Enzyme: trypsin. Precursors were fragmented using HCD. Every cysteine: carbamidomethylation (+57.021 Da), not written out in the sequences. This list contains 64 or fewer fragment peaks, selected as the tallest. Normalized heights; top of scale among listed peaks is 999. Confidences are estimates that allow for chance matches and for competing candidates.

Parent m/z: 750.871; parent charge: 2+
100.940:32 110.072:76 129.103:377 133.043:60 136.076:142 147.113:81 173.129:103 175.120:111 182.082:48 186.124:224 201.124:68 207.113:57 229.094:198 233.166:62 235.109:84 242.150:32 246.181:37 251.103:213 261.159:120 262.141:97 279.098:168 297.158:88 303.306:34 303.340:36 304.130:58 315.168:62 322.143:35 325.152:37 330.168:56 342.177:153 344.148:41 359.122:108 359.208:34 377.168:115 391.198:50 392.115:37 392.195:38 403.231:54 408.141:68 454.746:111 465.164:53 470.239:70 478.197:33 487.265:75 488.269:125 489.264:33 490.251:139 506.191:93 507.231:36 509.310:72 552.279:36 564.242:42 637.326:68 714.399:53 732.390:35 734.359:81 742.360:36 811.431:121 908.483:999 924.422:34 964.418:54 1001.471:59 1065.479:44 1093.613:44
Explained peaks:
175.120  y1+ +R
403.231  y3+ +LD
811.431  y7+
908.483  y8+ +P
454.746  y8++
1093.613  y10+ +GK
279.098  b2+ +DY
408.141  b3+ +E
465.164  b4+ +G
251.103  a2+
742.360  parent-NH3++
297.158  int EGK-H2O
315.168  int EGK
344.148  int DLD
136.076  immonium Y
Peptide: DYEGKPPPVDLDR
Probability correct: 0.99
Theoretical neutral mass: 1499.7256 Da; Matched intensity: 38%; Bonds covered: 7 of 12; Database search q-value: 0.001; Observed mass: 1499.727 Da; Order not shown by the fragments: D1-Y2, P7-D10, L11-D12